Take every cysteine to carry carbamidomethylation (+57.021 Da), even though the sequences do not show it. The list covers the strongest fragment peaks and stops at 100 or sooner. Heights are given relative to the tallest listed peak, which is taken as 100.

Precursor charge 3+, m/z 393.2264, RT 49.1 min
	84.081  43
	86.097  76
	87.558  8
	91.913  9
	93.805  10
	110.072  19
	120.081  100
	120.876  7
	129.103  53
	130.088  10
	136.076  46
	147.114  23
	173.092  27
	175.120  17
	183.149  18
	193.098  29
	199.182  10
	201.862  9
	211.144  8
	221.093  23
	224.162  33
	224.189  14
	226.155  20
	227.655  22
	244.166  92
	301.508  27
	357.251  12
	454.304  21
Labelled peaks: [(147.11, "y(1) +K"), (244.17, "y(2) +P"), (357.25, "y(3) +L"), (454.30, "y(4) +P"), (227.66, "y(4)++"), (129.10, "y(1)-H2O"), (130.09, "y(1)-NH3"), (226.16, "y(2)-H2O"), (173.09, "internal-AT"), (183.15, "internal-PL-CO"), (193.10, "internal-GY-CO"), (211.14, "internal-PL"), (221.09, "internal-GY"), (84.08, "imm(K-NH3)"), (86.10, "imm(L/I)"), (120.08, "imm(F)"), (136.08, "imm(Y)")]
Hits:
* LGYATFAPLPK | highly likely
Chemical formula: C58H88N12O14; Matched intensity: 79%; Backbone bonds with an ion: 4 of 10; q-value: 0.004; Protein: ABC transporter substrate-binding protein (OGH68_23870, A0ABY6IDD0); Species: Streptomyces peucetius; Neutral mass: 1176.657 Da

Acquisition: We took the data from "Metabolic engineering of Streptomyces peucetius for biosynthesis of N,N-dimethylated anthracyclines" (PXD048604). Sample organism: Streptomyces peucetius subsp. caesius. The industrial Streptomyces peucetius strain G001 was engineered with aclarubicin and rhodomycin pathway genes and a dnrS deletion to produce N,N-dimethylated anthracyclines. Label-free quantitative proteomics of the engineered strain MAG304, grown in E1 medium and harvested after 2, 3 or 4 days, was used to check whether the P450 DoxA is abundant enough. The peptides come from proteins digested with trypsin. Measured on Q Exactive HF (HCD).